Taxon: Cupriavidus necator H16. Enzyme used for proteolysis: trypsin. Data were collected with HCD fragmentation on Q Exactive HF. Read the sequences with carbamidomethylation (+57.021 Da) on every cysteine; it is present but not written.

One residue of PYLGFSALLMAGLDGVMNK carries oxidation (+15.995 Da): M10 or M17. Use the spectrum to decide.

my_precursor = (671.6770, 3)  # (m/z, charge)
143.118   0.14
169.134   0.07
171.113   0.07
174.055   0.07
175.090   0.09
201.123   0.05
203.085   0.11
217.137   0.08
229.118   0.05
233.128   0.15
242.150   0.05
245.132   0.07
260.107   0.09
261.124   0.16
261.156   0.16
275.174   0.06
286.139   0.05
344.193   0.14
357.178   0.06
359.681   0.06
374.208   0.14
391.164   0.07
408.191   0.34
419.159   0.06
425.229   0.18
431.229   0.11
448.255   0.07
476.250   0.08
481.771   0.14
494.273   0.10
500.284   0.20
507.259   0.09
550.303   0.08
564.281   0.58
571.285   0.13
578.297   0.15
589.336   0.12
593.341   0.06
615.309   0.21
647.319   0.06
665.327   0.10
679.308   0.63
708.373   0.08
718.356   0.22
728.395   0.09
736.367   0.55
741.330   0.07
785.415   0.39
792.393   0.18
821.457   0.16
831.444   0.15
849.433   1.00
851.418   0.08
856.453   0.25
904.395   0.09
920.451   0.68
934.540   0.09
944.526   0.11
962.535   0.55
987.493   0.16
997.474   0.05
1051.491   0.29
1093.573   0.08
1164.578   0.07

Localization to M17 is in line with y5 at 564.281, y6 at 679.308 and y9 at 920.451; localization to M10 is not. Site = M17; peptide = PYLGFSALLMAGLDGVM[Oxidation]NK.

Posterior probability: 99%
Fragment ions:
ion	m/z
y2	261.156
y3	408.191
y4	507.259
y5	564.281
y6	679.308
y7	792.393
y9	920.451
y10	1051.491
y11	1164.578
b2	261.124
b3	374.208
b4	431.229
b5	578.297
b6	665.327
b7	736.367
b9	962.535
b10	1093.573
y3-CH4SO	344.193
y3-NH3	391.164
y5-CH4SO	500.284
y6-CH4SO	615.309
y7-CH4SO	728.395
y8-CH4SO	785.415
y9-CH4SO	856.453
y10-CH4SO	987.493
b6-H2O	647.319
b8-H2O	831.444
b9-H2O	944.526
a2	233.128
a5	550.303
a7	708.373
a9	934.540
int(LG-CO)	143.118
int(LG)	171.113
int(MA-CO)	175.090
int(LD-CO)	201.123
int(MA)	203.085
int(LM-CO)	217.137
int(LD)	229.118
int(AGL)	242.150
int(LM)	245.132
int(MAG)	260.107
int(GLD)	286.139
int(AGLD)	357.178
int(DGVM[Oxidation])	419.159